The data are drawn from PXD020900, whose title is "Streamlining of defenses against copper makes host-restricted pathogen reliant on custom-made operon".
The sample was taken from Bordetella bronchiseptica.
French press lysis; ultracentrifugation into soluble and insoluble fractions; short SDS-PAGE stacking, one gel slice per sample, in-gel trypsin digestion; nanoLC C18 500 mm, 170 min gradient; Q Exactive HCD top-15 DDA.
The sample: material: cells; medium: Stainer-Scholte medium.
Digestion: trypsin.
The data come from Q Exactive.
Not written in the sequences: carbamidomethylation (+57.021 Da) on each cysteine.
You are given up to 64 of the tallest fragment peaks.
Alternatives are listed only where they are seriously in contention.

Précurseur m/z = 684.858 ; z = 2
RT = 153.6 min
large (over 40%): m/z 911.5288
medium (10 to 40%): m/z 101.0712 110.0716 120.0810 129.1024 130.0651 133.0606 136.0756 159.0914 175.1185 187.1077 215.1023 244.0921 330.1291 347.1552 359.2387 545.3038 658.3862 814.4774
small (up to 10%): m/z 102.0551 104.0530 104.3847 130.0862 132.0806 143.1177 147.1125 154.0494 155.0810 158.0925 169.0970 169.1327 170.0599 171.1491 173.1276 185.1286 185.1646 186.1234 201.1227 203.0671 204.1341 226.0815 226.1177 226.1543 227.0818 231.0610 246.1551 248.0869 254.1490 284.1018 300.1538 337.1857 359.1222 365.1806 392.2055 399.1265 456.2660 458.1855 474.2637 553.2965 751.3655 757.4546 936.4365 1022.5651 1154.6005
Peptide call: VDDQPGVLADIAR (secure, 99%)
PTMs: none
Molecular formula: C58H97N17O21
Theoretical neutral mass: 1367.7045 Da
Intensity explained: 56%
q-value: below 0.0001
From protein: Homoserine dehydrogenase (L490_1718, A0ABR4RE89)
Organism: Bordetella bronchiseptica
Observed mass: 1367.701 Da
Residues whose order the peaks leave open: V1-D2
Identified fragments:
101.0712,imm(Q)
155.0810,int. PG
158.0925,y1-NH3
175.1185,y1
185.1286,int. LA
187.1077,a2
203.0671,int. DD-CO
215.1023,b2
226.1177,int. QP
231.0610,int. DD
244.0921,int. DQ
246.1551,y2
254.1490,int. PGV
300.1538,int. LAD
330.1291,b3
359.2387,y3
456.2660,y9^2
458.1855,b4
474.2637,y4
545.3038,y5
553.2965,int. PGVLAD
658.3862,y6
757.4546,y7
814.4774,y8
911.5288,y9
1022.5651,y10-NH3